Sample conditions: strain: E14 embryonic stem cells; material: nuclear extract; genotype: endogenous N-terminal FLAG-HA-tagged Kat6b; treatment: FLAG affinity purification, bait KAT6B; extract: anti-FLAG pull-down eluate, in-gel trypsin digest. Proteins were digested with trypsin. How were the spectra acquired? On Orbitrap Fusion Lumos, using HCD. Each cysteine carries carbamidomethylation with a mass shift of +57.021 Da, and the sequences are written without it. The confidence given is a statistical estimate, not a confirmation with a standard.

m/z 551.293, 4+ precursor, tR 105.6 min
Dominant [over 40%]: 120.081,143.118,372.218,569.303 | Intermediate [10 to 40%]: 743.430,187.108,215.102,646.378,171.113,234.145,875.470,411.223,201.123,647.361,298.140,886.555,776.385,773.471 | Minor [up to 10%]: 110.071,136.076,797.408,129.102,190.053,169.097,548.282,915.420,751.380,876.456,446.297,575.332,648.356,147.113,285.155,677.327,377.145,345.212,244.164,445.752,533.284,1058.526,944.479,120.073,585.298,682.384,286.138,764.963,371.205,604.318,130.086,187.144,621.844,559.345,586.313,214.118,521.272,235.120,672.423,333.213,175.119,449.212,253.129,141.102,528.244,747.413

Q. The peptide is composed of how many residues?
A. Its length is 20 residues.

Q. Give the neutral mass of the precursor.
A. 2201.143 Da, where the mass equals 4 times (m/z − 1.00728).

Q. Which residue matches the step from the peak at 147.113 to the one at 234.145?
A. The interval measures 87.032 and matches serine (S), residue mass 87.032.

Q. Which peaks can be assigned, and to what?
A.
mz,ion
147.113,y1
234.145,y2
371.205,y3
569.303,y5
285.155,y5(2+)
682.384,y6
797.408,y7
944.479,y8
1058.526,y9
171.113,b2
286.138,b3
129.102,y1-H2O
130.086,y1-NH3
143.118,a2
214.118,int. VN
235.120,int. PH
377.145,int. NFD
449.212,int. PHVD
548.282,int. PHVDV
110.071,imm H
120.081,imm F

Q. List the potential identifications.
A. GLDIPHVDVVVNFDIPTHSK - almost certain, 99%
Likely interfering peptide: DVLTITLTPK (2+, m/z 550.83): b2 215.102, y2 244.164, y3 345.212, y5 559.345, y6 672.423, y7 773.471, y8 886.555